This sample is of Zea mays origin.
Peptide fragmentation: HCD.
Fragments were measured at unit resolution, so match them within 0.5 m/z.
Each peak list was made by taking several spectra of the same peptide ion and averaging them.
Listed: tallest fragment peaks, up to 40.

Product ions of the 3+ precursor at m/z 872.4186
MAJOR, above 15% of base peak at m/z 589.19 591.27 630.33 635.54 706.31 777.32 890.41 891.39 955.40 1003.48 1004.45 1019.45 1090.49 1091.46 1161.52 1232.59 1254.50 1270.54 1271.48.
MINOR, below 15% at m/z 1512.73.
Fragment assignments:
y5+: 591.27
y6+: 706.31
y7+: 777.32
y8+: 890.41
y9+: 1019.45
y10+: 1090.49
y11+: 1161.52
y12+: 1232.59
b11+: 1270.54
b6-NH3+: 589.19
b8+ or b18++: 955.40
y8+ iso1: 891.39
y10+ iso1: 1091.46
Suggested sequence: SADFNAWYTDVIAAAELADYGPVR - probable
PTMs: none | Formula: C119H171N29O38 | Monoisotopic mass: 2614.2340 Da | Bonds covered: 9 of 23 | Residues the ladder does not order: S1-V11, Y20-R24